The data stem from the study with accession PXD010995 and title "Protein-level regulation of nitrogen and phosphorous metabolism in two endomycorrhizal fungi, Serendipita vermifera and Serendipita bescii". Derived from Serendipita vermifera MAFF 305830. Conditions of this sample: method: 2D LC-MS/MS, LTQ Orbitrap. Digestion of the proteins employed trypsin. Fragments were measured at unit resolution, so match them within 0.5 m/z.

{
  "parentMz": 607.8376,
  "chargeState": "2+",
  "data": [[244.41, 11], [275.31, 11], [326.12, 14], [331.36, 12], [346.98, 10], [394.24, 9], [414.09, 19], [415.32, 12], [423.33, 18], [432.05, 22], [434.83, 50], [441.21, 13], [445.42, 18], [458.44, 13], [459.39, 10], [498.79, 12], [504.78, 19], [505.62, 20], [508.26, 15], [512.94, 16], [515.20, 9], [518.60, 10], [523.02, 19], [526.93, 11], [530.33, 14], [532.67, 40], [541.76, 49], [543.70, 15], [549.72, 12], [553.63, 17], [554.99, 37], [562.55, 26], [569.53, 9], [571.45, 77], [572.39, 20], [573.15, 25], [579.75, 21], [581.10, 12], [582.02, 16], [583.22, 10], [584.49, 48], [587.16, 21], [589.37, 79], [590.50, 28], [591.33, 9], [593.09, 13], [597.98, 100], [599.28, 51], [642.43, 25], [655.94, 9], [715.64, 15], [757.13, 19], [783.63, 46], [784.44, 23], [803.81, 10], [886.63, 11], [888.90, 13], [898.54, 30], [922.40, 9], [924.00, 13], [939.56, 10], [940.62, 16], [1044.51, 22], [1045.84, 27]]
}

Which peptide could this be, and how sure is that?
1. STQDPIKGLQK [probable, 95%]

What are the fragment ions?
599.28 [precursor-18^2] | 783.63 [y7] | 898.54 [y8] | 642.43 [b6] | 784.44 [y7 M+1] | 432.05 [b4] | 414.09 [b4-18] | 445.42 [y4] | 940.62 [b9] | 275.31 [y2]

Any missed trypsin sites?
Uncut after K7; total 1.

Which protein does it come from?
Pyruvate dehydrogenase E1 component subunit alpha (M408DRAFT_242403, A0A0C3BKM7), residues 326 to 336.